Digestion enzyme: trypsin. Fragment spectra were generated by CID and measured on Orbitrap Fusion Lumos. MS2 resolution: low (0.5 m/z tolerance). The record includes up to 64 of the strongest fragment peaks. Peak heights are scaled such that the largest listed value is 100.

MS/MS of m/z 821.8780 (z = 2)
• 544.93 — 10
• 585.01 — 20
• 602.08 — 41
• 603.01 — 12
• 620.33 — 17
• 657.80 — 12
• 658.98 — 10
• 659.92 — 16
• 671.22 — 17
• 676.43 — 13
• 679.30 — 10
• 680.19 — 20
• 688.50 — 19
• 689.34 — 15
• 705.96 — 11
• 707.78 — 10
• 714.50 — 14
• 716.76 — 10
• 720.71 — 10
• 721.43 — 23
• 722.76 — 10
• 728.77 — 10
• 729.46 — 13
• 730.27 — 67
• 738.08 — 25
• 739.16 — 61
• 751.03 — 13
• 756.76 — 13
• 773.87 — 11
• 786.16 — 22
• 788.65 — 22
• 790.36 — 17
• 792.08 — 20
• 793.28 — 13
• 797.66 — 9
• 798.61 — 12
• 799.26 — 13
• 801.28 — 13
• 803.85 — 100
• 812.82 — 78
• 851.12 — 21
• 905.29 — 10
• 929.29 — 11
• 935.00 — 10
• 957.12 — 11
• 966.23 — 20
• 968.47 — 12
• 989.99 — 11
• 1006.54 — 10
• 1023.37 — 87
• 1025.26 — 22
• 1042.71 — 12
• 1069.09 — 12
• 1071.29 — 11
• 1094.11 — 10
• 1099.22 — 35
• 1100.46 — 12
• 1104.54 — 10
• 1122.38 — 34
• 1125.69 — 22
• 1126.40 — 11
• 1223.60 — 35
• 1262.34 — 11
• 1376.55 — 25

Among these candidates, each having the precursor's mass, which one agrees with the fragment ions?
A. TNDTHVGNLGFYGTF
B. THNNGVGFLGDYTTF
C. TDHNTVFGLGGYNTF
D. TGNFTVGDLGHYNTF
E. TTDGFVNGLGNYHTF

D, namely TGNFTVGDLGHYNTF. The matched b and y ions number 5 for A, 4 for B, 7 for C, 14 for D and 8 for E.

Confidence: high, 99%
Matched peaks: b6-H2O = 602.08, b6-H2O M+1 = 603.01, b6 = 620.33, y6 = 738.08, b14^2 = 739.16, b8 = 792.08, p-H2O^2 = 812.82, y7 = 851.12, b9 = 905.29, y8 = 966.23, y9 = 1023.37, b11 = 1099.22, y10 = 1122.38, y11 = 1223.60, b12 = 1262.34, b13 = 1376.55